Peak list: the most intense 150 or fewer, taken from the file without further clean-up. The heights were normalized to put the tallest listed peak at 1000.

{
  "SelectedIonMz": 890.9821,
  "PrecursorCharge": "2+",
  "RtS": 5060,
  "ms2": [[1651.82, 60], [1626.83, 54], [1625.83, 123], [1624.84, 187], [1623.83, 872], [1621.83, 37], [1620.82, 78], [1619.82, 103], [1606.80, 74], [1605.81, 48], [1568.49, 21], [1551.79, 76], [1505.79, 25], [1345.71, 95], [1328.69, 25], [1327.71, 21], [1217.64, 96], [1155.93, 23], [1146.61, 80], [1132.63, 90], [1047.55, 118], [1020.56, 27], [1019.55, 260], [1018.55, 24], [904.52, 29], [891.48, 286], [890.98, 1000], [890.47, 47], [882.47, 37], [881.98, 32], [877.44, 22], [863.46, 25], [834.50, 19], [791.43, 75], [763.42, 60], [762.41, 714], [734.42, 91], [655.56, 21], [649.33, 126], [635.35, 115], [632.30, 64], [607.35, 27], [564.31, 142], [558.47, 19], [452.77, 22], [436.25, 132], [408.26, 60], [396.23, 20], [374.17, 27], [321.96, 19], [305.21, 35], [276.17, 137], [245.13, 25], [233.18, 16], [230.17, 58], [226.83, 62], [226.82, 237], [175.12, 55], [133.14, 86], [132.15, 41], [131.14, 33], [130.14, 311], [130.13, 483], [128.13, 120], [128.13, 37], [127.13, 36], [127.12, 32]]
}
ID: [TMTpro]-MQAVGLDLPFQ[Deamidated]TR [secure]
Modifications: a TMTpro tag on the N-terminus and deamidation on Q11
Molecular formula: C73[13C]7H130N18[15N]2O23S
Calculated mass: 1779.9514 Da
Precursor mass error: -1.0 ppm
Intensity explained: 69%
Cleavages seen: 10 of 12
Measured neutral mass: 1779.950 Da
Residues whose order the peaks leave open: P9-Q11
What each peak is: reporter ion at 127.12, reporter ion at 127.13, reporter ion at 128.13, reporter ion at 128.13, reporter ion at 130.13, reporter ion at 130.14, reporter ion at 131.14, reporter ion at 132.15, reporter ion at 133.14, y1 at 175.12, int PF at 245.13, y2 at 276.17, tag ion at 305.21, int PFQ[Deamidated] at 374.17, a1 at 408.26, b1 at 436.25, b2 at 564.31, a3 at 607.35, y5-NH3 at 632.30, b3 at 635.35, y5 at 649.33, b4 at 734.42, y6 at 762.41, y6 isotope at 763.42, b5 at 791.43, y7 at 877.44, prec-H2O++ at 881.98, prec-NH3++ at 882.47, prec++ at 890.98, prec++ isotope at 891.48, b6 at 904.52, b7 at 1019.55, b7 isotope at 1020.56, y9 at 1047.55, b8 at 1132.63, y10 at 1146.61, y11 at 1217.64, y12-H2O at 1327.71, y12-NH3 at 1328.69, y12 at 1345.71, b11 at 1505.79

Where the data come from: For digestion, trypsin was used. The experiment used Orbitrap Fusion Lumos as its mass spectrometer.